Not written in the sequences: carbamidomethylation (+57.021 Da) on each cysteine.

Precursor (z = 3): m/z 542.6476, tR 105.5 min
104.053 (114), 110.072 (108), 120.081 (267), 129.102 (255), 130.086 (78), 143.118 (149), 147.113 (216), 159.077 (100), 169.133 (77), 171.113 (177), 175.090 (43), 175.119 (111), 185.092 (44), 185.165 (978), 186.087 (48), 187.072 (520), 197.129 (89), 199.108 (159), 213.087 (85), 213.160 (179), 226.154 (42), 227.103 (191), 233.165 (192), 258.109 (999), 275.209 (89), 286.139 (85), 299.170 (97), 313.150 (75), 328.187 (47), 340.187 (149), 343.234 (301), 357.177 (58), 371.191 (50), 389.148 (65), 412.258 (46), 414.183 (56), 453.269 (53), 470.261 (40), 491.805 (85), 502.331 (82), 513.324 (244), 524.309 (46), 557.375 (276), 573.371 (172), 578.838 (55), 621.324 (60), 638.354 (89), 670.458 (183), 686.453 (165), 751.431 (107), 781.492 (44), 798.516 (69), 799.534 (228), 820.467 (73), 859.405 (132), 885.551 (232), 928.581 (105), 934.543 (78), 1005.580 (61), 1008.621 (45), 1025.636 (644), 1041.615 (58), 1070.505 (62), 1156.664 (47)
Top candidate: LVDAAMPELLANIKK
Match confidence: 99%
Other candidates: none
Modifications: none
Calculated mass: 1624.9222 Da
Matched intensity: 55%
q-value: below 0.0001
Source protein: Malate dehydrogenase (DPMN_015917, A0A9D4S426)
Precursor neutral mass: 1624.921 Da
Order not fixed by the main ion series: L1-V2, N12-I13
Identified fragments:
104.05,immonium M
129.10,y1-H2O
130.09,y1-NH3
147.11,y1
185.17,a2
213.16,b2
258.11,DAA internal
275.21,y2
286.14,VDA internal
299.17,LAN internal
328.19,b3
340.19,PEL internal
357.18,VDAA internal
389.15,DAAM internal
412.26,LLAN internal
453.27,PELL internal
470.26,b5
502.33,y4
513.32,y9++
524.31,PELLA internal
573.37,y5
578.84,y10++
638.35,PELLAN internal
686.45,y6
799.53,y7
928.58,y8
1008.62,y9-NH3
1025.64,y9
1156.66,y10

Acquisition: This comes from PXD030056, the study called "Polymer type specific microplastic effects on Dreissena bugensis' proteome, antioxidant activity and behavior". This sample is of Dreissena rostriformis bugensis origin. Digestive gland lysed in urea/thiourea/CHAPS buffer, sonicated, reduced, alkylated and trypsin-digested in solution; nano-LC on PepMap C18 (50 cm) with 170 min gradient; Q Exactive HF-X data-dependent acquisition, top 15. Recorded for this sample: material: digestive gland. The peptides come from proteins digested with trypsin. The mass spectrometer used for acquisition was Q Exactive HF-X.